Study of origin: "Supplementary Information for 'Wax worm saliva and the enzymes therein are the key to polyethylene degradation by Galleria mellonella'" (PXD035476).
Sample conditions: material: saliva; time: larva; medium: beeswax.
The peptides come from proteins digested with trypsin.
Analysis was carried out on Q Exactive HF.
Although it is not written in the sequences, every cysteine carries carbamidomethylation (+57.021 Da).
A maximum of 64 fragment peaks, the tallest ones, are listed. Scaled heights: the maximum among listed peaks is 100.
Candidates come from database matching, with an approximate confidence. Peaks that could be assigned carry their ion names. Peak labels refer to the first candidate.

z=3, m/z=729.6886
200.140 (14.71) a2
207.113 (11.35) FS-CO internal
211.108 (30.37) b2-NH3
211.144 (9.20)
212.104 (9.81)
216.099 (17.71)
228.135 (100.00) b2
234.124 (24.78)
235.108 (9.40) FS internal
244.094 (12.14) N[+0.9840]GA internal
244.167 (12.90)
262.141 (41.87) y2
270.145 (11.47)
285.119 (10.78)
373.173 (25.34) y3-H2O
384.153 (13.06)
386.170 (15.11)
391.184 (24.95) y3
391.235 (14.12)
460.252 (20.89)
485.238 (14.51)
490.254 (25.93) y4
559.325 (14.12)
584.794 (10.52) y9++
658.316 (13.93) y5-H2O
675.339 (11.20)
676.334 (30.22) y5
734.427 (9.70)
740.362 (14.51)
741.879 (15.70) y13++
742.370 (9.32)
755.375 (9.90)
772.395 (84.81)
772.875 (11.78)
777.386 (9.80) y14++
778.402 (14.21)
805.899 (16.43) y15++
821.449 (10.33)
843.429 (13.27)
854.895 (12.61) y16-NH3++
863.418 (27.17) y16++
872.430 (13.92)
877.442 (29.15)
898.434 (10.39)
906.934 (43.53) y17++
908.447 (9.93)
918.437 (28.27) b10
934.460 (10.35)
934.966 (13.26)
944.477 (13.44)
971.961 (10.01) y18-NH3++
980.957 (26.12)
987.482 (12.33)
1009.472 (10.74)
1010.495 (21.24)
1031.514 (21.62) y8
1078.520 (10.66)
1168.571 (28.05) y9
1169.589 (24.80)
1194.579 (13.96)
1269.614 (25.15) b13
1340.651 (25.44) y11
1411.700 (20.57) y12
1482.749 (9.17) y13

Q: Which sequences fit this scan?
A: INFSN[+0.9840]GAAAATHINQWVEDK - 0.99